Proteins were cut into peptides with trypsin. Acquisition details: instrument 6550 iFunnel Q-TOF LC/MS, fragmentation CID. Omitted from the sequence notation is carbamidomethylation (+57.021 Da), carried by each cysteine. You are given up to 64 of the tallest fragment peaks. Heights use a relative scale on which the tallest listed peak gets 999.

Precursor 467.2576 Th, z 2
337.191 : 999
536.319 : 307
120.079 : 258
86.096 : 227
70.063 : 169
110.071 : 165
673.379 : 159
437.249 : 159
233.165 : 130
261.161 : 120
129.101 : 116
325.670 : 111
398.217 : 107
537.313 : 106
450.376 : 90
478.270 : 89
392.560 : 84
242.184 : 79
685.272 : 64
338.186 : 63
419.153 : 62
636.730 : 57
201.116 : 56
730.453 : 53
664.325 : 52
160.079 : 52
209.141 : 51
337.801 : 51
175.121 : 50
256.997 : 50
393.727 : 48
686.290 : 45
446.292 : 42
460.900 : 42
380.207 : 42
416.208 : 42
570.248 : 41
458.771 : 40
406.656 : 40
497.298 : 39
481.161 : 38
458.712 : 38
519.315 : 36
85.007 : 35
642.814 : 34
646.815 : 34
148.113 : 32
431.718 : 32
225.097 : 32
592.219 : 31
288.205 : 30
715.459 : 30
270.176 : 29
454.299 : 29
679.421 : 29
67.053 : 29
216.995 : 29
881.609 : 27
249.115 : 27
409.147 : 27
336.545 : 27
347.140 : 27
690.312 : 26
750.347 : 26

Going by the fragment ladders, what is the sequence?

The 2+ precursor at m/z 467.2576 corresponds to a neutral mass of 932.501 Da.

y fragments, read from the C-terminus, starting with one water and one proton (19.018):
y1 175.121: +156.103 = R
y2 338.186: +163.065 = Y
y3 437.249: +99.063 = V
y4 536.319: +99.070 = V
y5 673.379: +137.060 = H
Step from the last y ion to MH+: 260.13 = a gap (could be L/I + M(+15.99), or P + Y, in either order)

These singly charged ions give only part of the sequence: (260.13 Da)HVVYR.

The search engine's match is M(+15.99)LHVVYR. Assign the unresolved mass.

260.13 Da is M(+15.99)L, whose residues add up to 260.119.
Whole peptide: calculated 932.490 Da, measured 932.501.

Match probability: 90%
Fragment ions: 86.096 -> immonium L/I; 110.071 -> immonium H; 175.121 -> y1; 337.191 -> y5²⁺; 338.186 -> y2; 437.249 -> y3; 536.319 -> y4; 673.379 -> y5